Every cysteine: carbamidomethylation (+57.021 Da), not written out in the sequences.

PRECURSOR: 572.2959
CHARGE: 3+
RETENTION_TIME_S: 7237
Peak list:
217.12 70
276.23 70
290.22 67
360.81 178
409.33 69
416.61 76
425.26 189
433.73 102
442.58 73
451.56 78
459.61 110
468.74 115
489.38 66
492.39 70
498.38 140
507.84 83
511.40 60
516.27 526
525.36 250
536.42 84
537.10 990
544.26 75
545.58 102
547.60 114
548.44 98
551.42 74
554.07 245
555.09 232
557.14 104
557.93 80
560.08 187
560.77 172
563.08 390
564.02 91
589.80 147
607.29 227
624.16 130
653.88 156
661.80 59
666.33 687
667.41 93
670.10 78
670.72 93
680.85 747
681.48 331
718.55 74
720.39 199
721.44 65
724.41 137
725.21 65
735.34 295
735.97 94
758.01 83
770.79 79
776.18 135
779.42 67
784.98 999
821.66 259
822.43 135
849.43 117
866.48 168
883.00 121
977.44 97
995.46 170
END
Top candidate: NHQNLLESLEQYVK (near certain, 99%)
Modifications: none
Error: -1.6 ppm
Backbone bonds with an ion: 9 of 13
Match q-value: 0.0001
Residues the ladder does not order: N1-L5
Ions assigned: b6++ = 360.81, y3 = 409.33, y7++ = 433.73, b8++ = 468.74, y8-H2O++ = 489.38, y8++ = 498.38, b9-H2O++ = 516.27, b9++ = 525.36, y4 = 537.10, b10++ = 589.80, b5 = 607.29, b11++ = 653.88, y5 = 666.33, y5 13C = 667.41, b6 = 720.39, b6 13C = 721.44, b12++ = 735.34, y6 = 779.42, b13++ = 784.98, b7 = 849.43, y7 = 866.48, y8-H2O = 977.44, y8 = 995.46

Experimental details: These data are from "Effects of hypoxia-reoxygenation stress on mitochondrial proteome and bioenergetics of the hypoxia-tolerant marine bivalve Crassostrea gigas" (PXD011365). The sample was sourced from Magallana gigas. Experimental condition: material: gill mitochondria; extract: phosphoprotein-enriched mitochondrial proteins. Digestion was done with trypsin. Fragmentation mode: CID. Expect fragment mass errors of up to 0.5 m/z.